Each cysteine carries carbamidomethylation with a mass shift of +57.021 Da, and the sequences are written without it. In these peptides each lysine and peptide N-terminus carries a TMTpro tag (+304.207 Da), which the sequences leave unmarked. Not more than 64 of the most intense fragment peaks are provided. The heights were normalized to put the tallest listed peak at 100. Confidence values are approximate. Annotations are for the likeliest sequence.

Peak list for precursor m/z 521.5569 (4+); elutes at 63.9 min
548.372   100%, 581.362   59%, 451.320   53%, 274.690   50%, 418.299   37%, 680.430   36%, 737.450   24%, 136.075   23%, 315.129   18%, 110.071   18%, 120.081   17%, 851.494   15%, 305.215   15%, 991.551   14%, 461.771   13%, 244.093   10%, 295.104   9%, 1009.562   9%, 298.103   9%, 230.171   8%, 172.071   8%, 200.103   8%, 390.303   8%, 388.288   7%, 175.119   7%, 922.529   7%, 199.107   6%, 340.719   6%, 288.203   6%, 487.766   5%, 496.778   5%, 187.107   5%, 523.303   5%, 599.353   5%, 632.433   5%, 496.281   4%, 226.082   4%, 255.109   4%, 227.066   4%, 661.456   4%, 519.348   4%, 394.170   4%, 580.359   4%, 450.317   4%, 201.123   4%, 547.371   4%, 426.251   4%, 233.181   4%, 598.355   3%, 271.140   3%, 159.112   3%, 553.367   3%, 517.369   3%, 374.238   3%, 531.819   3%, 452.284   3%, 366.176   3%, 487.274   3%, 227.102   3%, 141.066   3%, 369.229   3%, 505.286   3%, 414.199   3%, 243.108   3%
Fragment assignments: 548.372 [y2], 581.362 [b2], 451.320 [y1], 274.690 [y2²⁺], 418.299 [b1], 680.430 [b3], 737.450 [b4], 136.075 [imm. Y], 315.129 [internal AQD], 851.494 [b5], 305.215 [tag ion], 991.551 [b7-H2O], 244.093 [internal QD], 1009.562 [b7], 172.071 [internal GN], 200.103 [internal AQ], 390.303 [a1], 922.529 [b6], 187.107 [internal SV], 661.456 [y3], 271.140 [internal VGN], 159.112 [internal SV-CO], 553.367 [a2], 414.199 [internal VAQD], 243.108 [internal GNA]
Peptide candidates: {"IYVGNASVAQDIPK": "confident"}
Calculated mass: 2082.1970 Da
Mass error: +0.7 ppm
Explained intensity: 71%
Backbone bonds with an ion: 10 of 13
Protein: Dual specificity protein phosphatase 3 (DUSP3, P51452)
Protein positions: 37-50
Species: Homo sapiens
Neutral mass: 2082.198 Da

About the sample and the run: In terms of species, the sample is from Homo sapiens. Sample details: material: cells. Enzyme used for proteolysis: trypsin. The peptide ions were fragmented by HCD.